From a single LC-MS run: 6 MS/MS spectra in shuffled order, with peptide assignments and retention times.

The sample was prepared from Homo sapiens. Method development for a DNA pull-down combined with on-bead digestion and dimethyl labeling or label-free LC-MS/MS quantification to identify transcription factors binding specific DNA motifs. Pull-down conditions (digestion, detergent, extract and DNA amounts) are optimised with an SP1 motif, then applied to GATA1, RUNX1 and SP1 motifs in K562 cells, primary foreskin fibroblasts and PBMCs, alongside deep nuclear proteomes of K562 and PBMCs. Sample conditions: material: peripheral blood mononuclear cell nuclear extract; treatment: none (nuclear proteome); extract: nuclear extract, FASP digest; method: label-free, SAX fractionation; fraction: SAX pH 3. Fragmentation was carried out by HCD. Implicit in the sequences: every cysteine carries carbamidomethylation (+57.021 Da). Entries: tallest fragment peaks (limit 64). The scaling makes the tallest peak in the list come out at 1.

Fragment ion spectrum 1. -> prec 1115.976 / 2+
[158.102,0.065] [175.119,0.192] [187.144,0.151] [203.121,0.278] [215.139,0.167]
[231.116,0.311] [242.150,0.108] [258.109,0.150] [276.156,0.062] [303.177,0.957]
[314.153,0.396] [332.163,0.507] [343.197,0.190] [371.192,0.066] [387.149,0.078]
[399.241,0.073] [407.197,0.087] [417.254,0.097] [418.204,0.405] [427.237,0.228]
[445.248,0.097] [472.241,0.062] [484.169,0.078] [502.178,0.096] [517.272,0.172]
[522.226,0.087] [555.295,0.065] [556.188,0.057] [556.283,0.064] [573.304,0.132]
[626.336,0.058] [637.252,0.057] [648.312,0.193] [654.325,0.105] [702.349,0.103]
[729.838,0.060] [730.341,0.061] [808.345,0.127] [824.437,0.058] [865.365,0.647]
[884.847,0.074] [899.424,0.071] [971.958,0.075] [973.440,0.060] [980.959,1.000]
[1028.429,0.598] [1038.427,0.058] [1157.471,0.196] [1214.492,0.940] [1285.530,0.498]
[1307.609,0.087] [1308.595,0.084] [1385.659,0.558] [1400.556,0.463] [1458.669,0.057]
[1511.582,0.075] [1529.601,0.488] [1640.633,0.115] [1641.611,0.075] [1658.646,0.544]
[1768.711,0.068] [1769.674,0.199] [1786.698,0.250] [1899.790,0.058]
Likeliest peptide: MVTLQEEDAGEYGCMVDGAR, 99%
Ion assignments: {"y1": 175.119, "y3": 303.177, "y4": 418.204, "y5": 517.272, "y6": 648.312, "y7": 808.345, "y8": 865.365, "y9": 1028.429, "y10": 1157.471, "y11": 1214.492, "y12": 1285.530, "y13": 1400.556, "y14": 1529.601, "y15": 1658.646, "y16": 1786.698, "y17": 1899.790, "b2": 231.116, "b3": 332.163, "b4": 445.248, "b5": 573.304, "b6": 702.349, "y14-H2O": 1511.582, "y15-H2O": 1640.633, "y15-NH3": 1641.611, "y16-NH3": 1769.674, "y16-H2O(2+)": 884.847, "b3-H2O": 314.153, "b4-H2O": 427.237, "b5-H2O": 555.295, "b5-NH3": 556.283, "a2": 203.121, "a4": 417.254, "int(TL-CO)": 187.144, "int(TL)": 215.139, "int(LQ)": 242.150, "int(QE)": 258.109, "int(TLQ)": 343.197, "int(LQE)": 371.192, "int(QEE)": 387.149, "int(TLQE)": 472.241, "int(QEED)": 502.178}
Elution time: 113.6 minutes

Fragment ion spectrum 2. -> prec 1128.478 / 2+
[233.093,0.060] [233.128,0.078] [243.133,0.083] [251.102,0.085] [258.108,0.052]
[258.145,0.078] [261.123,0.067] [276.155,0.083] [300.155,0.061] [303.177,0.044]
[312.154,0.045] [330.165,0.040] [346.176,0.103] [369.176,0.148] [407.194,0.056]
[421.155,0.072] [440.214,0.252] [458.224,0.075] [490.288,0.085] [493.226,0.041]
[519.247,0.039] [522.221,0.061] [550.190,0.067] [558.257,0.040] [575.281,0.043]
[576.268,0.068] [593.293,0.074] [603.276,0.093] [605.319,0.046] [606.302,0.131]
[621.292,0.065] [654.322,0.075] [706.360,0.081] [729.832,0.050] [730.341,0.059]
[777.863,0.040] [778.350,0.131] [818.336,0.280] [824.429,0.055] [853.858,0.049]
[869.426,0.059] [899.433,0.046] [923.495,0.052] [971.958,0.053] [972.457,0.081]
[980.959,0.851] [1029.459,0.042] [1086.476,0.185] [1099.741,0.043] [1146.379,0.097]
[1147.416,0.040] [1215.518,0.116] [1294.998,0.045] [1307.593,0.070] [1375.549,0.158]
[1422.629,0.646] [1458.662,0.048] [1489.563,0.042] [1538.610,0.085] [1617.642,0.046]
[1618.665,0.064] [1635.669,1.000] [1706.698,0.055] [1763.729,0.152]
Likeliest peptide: YSLEGAPYCEGCYTDTLEK, 99%
Ion assignments: {"y2": 276.155, "y4": 490.288, "y5": 605.319, "y6": 706.360, "y7": 869.426, "y8": 1029.459, "y9": 1086.476, "y10": 1215.518, "y11": 1375.549, "y12": 1538.610, "y13": 1635.669, "y13(2+)": 818.336, "y14": 1706.698, "y14(2+)": 853.858, "y15": 1763.729, "b2": 251.102, "b4": 493.226, "b6": 621.292, "y2-H2O": 258.145, "y13-H2O": 1617.642, "b2-H2O": 233.093, "b3-H2O": 346.176, "b6-H2O": 603.276, "a6": 593.293, "int(PY-CO)": 233.128, "int(LE)": 243.133, "int(EGA)": 258.108, "int(PY)": 261.123, "int(LEG)": 300.155, "int(SLE-H2O)": 312.154, "int(SLE)": 330.165, "int(PYC)": 421.155}
Elution time: 113.8 minutes

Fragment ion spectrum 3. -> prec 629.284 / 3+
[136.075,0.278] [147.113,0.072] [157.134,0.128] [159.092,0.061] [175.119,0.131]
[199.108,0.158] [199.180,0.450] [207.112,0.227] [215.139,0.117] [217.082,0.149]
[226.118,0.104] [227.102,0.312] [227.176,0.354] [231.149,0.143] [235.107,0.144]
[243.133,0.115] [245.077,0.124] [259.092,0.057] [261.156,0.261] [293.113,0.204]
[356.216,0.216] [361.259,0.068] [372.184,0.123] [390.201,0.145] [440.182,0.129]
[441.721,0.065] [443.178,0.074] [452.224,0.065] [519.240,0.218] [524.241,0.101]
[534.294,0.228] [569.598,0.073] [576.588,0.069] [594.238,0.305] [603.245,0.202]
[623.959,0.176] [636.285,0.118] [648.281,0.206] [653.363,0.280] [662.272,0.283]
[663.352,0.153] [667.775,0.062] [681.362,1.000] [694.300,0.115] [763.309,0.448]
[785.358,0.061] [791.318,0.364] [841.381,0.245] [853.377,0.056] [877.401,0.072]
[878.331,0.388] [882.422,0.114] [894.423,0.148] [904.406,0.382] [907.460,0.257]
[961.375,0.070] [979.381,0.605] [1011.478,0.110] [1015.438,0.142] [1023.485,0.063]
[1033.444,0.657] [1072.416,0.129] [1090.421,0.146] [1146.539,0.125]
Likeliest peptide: KIYEFPETDDEEENK, 99%
Ion assignments: {"y1": 147.113, "y2": 261.156, "y3": 390.201, "y4": 519.240, "y5": 648.281, "y6": 763.309, "y7": 878.331, "y8": 979.381, "y10(2+)": 603.245, "b4": 534.294, "b5": 681.362, "b7": 907.460, "y3-H2O": 372.184, "y8-H2O": 961.375, "y9-H2O": 1090.421, "y10-H2O(2+)": 594.238, "y11-H2O(2+)": 667.775, "b5-H2O": 663.352, "a5": 653.363, "int(PE-CO)": 199.108, "int(TD)": 217.082, "int(PE)": 227.102, "int(DE)": 245.077, "int(EE)": 259.092, "int(YE)": 293.113, "int(YEF)": 440.182, "int(PETD)": 443.178, "Imm-Y": 136.075}
Elution time: 50.5 minutes

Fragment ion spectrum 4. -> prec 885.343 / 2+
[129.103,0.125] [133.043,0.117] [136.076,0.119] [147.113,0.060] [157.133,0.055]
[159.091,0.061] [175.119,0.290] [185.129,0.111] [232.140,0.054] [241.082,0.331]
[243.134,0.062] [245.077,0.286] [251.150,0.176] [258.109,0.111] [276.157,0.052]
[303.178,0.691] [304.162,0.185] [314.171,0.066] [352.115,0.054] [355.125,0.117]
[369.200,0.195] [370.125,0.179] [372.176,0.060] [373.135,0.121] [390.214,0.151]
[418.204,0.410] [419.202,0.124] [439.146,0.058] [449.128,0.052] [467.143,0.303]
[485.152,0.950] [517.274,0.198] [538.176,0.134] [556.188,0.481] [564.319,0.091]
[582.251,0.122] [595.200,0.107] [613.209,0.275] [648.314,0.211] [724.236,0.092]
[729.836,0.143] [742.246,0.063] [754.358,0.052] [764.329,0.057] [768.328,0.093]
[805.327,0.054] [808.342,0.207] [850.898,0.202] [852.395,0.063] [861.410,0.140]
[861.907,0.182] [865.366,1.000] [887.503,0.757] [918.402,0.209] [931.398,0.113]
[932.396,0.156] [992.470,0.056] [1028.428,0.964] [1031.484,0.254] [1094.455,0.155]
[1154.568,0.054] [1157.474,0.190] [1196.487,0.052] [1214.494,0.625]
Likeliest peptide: (pyro)-QEEDAGEYGCMVDGAR, 99%
Ion assignments: {"y1": 175.119, "y3": 303.178, "y4": 418.204, "y5": 517.274, "y6": 648.314, "y7": 808.342, "y8": 865.366, "y9": 1028.428, "y10": 1157.474, "y11": 1214.494, "b2": 241.082, "b3": 370.125, "b4": 485.152, "b5": 556.188, "b6": 613.209, "b7": 742.246, "y11-H2O": 1196.487, "b3-H2O": 352.115, "b4-H2O": 467.143, "b5-H2O": 538.176, "b6-H2O": 595.200, "b7-H2O": 724.236, "int(ED)": 245.077, "int(AGE)": 258.109, "int(EDAG)": 373.135, "Imm-C(cam)": 133.043, "Imm-Y": 136.076}
Elution time: 80.8 minutes

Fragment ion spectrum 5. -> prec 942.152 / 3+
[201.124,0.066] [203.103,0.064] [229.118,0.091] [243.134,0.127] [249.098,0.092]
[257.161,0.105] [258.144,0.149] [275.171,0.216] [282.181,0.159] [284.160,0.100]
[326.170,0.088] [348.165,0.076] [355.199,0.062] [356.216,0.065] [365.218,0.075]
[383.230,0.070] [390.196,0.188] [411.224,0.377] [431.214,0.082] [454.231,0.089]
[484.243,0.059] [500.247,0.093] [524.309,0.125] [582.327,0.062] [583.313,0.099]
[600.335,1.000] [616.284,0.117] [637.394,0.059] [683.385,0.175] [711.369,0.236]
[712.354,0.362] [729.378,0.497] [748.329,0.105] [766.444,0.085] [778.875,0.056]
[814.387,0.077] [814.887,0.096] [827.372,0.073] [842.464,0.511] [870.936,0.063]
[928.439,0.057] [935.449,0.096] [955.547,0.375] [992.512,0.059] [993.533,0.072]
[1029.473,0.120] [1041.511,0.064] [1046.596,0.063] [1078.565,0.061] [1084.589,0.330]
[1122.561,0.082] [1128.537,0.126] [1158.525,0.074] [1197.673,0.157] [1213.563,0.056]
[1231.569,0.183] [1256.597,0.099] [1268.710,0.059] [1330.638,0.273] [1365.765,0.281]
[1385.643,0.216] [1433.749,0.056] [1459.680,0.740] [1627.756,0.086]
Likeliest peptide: TTVETTDPEKEVEPALELLEPIDQK, 99%
Ion assignments: {"y2": 275.171, "y3": 390.196, "y5": 600.335, "y6": 729.378, "y7": 842.464, "y8": 955.547, "y9": 1084.589, "y10": 1197.673, "y11": 1268.710, "y12": 1365.765, "y12(2+)": 683.385, "b2": 203.103, "b4": 431.214, "b7": 748.329, "b11": 1231.569, "b11(2+)": 616.284, "b12": 1330.638, "b13": 1459.680, "b14(2+)": 778.875, "b15": 1627.756, "b15(2+)": 814.387, "b16(2+)": 870.936, "b17(2+)": 935.449, "y2-H2O": 257.161, "y2-NH3": 258.144, "y5-H2O": 582.327, "y5-NH3": 583.313, "y6-H2O": 711.369, "y6-NH3": 712.354, "b3-H2O": 284.160, "b8-H2O": 827.372, "b11-H2O": 1213.563, "int(TV)": 201.124, "int(VE)": 229.118, "int(LE)": 243.134, "int(PAL)": 282.181, "int(VEP)": 326.170, "int(PEK)": 355.199, "int(LEL)": 356.216, "int(EPAL)": 411.224, "int(PIDQ)": 454.231, "int(PEKE)": 484.243, "int(PALEL)": 524.309, "int(PALELL)": 637.394, "b15(2+) iso1": 814.887}
Elution time: 205.5 minutes

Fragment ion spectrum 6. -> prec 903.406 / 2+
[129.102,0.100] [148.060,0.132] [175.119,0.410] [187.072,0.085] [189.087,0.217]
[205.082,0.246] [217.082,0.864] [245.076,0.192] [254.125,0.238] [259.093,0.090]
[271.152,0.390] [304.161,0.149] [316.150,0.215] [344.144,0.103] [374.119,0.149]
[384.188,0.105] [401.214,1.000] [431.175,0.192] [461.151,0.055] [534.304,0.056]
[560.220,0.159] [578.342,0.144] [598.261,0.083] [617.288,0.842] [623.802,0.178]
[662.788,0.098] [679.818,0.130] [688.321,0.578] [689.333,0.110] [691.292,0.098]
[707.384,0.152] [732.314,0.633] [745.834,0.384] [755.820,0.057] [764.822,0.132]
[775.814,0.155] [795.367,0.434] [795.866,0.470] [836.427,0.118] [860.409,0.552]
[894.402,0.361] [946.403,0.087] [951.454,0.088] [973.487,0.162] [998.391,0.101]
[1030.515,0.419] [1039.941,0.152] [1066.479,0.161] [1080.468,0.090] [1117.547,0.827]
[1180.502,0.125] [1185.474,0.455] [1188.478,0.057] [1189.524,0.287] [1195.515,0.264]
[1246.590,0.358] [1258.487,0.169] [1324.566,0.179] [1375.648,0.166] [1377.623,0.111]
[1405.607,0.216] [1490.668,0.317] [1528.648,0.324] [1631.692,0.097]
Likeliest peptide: SEVDEESGLKDSEPER, 99%
Ion assignments: {"y1": 175.119, "y2": 304.161, "y3": 401.214, "y5": 617.288, "y6": 732.314, "y7": 860.409, "y8": 973.487, "y9": 1030.515, "y10": 1117.547, "y11": 1246.590, "y11(2+)": 623.802, "y12(2+)": 688.321, "y13": 1490.668, "y13(2+)": 745.834, "y14(2+)": 795.367, "b2": 217.082, "b3": 316.150, "b4": 431.175, "b5": 560.220, "b9": 946.403, "b11": 1189.524, "b13": 1405.607, "b15": 1631.692, "y3-NH3": 384.188, "a2": 189.087, "precursor-H2O(2+)": 894.402, "int(DE)": 245.076, "int(EE)": 259.093, "int(EVD)": 344.144, "int(DEE)": 374.119, "int(DEES)": 461.151, "y14(2+) iso1": 795.866}
Elution time: 24.6 minutes